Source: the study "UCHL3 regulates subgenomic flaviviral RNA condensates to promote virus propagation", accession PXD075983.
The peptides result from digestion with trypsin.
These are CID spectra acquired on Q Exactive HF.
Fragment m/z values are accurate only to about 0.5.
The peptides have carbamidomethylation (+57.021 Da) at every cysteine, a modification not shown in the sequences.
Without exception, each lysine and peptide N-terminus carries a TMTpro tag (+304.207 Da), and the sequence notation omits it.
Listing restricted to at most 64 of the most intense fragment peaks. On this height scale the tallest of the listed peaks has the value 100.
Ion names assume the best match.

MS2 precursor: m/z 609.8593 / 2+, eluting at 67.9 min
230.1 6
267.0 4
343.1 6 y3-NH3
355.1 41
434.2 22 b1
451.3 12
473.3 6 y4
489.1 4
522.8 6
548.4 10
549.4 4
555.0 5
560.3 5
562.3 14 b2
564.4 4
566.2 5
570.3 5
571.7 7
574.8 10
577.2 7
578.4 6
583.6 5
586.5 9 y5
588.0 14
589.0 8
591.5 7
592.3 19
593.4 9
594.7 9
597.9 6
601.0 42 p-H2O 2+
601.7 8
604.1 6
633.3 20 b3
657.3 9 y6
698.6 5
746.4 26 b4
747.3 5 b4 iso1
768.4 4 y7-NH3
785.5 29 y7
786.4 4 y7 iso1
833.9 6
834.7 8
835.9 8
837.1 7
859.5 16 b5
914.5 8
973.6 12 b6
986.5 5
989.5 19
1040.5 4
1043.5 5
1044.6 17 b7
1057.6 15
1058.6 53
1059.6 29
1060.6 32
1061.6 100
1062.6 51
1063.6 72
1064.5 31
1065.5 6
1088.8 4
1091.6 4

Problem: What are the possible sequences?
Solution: EQALLNAR (99%)

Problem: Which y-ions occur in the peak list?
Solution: y4, y5, y6 and y7.

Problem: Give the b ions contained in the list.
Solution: b1, b2, b3, b4, b5, b6 and b7.